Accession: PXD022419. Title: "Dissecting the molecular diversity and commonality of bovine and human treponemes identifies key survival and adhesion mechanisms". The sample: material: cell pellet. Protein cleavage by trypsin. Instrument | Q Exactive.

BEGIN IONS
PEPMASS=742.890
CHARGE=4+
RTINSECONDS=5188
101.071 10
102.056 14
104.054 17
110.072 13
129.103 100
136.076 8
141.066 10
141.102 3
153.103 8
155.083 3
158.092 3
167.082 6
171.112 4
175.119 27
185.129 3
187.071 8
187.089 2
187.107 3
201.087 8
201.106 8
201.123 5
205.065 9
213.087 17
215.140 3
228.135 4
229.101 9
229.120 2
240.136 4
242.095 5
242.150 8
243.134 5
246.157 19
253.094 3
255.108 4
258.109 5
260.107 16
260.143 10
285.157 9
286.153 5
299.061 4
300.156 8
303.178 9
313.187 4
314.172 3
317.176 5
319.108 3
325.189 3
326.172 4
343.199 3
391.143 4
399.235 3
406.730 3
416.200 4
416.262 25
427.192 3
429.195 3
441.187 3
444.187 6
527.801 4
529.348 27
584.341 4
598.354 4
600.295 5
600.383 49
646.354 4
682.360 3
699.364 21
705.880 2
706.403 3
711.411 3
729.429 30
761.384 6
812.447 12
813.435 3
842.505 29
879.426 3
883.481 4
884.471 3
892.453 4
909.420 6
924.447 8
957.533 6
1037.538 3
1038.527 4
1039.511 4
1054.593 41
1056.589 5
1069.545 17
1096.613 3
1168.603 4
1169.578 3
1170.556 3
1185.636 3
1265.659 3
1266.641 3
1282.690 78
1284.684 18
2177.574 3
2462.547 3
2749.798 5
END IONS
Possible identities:
1) VDKGLADLAEGVQMMKPMPDLEALLQR - 0.99
Modified residues: none | Theoretical neutral mass: 2967.5232 Da | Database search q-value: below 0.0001 | Protein match: Fructose-bisphosphate aldolase class 1 (fda, A0AA87NQC8) | Location: 103-129 | Order not shown by the fragments: V1-K3, G4-A6, E10-G11, Q13-M15
Ions assigned: 175.119 -> y1; 303.178 -> y2; 416.262 -> y3; 529.348 -> y4; 600.383 -> y5; 729.429 -> y6; 842.505 -> y7; 957.533 -> y8; 1054.593 -> y9; 527.801 -> y9^2; 1185.636 -> y10; 1282.690 -> y11; 705.880 -> y12^2; 343.199 -> b3; 584.341 -> b6; 699.364 -> b7; 812.447 -> b8; 406.730 -> b8^2; 883.481 -> b9; 1069.545 -> b11; 1168.603 -> b12; 892.453 -> b17^2; 158.092 -> y1-NH3; 286.153 -> y2-NH3; 399.235 -> y3-NH3; 711.411 -> y6-H2O; 1265.659 -> y11-NH3; 325.189 -> b3-H2O; 326.172 -> b3-NH3; 187.107 -> a2; 171.112 -> int. GL; 185.129 -> int. LA; 187.071 -> int. AD; 201.087 -> int. AE; 201.106 -> int. PM-CO; 201.123 -> int. DL-CO; 213.087 -> int. PD; 215.140 -> int. LE-CO; 228.135 -> int. VQ; 229.101 -> int. PM; 229.120 -> int. DL; 242.150 -> int. LQ; 243.134 -> int. LE; 258.109 -> int. AEG; 260.107 -> int. QM; 260.143 -> int. MK; 285.157 -> int. GVQ; 300.156 -> int. LAD; 314.172 -> int. LAE; 429.195 -> int. DLAE; 101.071 -> Imm-Q; 102.056 -> Imm-E; 104.054 -> Imm-M